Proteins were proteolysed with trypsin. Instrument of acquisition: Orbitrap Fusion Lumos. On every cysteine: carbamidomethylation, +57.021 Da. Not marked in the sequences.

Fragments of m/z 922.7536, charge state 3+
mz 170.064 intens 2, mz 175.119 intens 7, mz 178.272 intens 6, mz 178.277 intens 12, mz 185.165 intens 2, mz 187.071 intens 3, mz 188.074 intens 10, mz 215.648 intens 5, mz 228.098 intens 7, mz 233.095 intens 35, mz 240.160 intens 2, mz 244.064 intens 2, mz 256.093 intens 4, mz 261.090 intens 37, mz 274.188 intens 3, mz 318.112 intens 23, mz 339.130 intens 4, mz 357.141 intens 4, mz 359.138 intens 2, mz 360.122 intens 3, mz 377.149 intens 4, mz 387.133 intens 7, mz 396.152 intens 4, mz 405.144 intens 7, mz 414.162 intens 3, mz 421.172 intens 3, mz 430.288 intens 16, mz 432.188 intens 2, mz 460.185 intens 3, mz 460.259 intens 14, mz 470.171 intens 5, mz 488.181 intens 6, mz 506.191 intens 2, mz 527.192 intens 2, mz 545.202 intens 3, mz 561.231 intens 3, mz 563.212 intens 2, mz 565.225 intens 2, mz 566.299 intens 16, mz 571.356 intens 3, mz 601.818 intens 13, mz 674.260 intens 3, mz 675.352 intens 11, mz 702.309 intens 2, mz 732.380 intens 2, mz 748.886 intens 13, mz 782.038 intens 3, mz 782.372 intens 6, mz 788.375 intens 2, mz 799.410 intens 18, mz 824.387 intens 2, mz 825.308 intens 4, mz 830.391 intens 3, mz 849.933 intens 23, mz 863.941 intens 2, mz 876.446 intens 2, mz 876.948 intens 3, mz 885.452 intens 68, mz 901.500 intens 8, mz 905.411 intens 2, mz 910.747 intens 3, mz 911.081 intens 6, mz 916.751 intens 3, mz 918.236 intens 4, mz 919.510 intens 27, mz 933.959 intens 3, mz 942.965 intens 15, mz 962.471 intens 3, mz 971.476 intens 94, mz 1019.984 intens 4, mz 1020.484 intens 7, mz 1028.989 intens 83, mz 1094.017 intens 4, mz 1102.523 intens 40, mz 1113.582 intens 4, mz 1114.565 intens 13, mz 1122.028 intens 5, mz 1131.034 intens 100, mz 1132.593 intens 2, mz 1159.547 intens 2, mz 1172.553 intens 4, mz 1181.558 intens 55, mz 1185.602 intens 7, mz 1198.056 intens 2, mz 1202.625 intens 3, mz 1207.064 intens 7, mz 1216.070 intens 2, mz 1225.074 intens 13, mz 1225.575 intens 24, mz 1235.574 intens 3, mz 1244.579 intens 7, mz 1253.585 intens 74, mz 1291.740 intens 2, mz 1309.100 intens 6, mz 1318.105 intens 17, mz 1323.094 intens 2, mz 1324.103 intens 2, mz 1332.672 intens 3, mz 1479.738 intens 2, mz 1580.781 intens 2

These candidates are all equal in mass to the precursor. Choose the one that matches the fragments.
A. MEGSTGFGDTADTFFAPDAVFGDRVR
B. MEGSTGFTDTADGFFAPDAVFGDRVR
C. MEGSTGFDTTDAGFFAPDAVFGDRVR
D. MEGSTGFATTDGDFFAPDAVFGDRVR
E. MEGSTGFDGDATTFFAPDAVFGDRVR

MEGSTGFDGDATTFFAPDAVFGDRVR (E). The matched b and y ions number 25 for A, 23 for B, 25 for C, 24 for D and 29 for E.

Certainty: 99%
Annotated peaks: 175.119 y1, 187.071 int. EG, 215.648 y3++, 233.095 a2, 261.090 b2, 274.188 y2, 318.112 b3, 377.149 a4, 387.133 b4-H2O, 405.144 b4, 421.172 int. TGFD, 430.288 y3, 460.259 y8++, 488.181 b5-H2O, 506.191 b5, 545.202 b6-H2O, 563.212 b6, 566.299 y10++, 601.818 y11++, 675.352 y12++, 732.380 y6-NH3, 748.886 y13++, 799.410 y14++, 825.308 b8, 849.933 y15++, 876.446 y16-H2O++, 876.948 y16-H2O++ isotope, 885.452 y16++, 901.500 y8-H2O, 916.751 prec-H2O+++, 919.510 y8, 933.959 y17-H2O++, 942.965 y17++, 962.471 y18-H2O++, 971.476 y18++, 1019.984 y19-H2O++, 1020.484 y19-NH3++, 1028.989 y19++, 1094.017 y20-NH3++, 1102.523 y20++, 1113.582 y10-H2O, 1114.565 y10-NH3, 1122.028 y21-H2O++, 1131.034 y21++, 1172.553 y22-H2O++, 1181.558 y22++, 1185.602 y11-NH3, 1202.625 y11, 1216.070 y23-H2O++, 1225.074 y23++, 1225.575 y23++ isotope, 1244.579 y24-H2O++, 1253.585 y24++, 1309.100 y25-H2O++, 1318.105 y25++, 1332.672 y12-NH3, 1479.738 y13-NH3, 1580.781 y14-NH3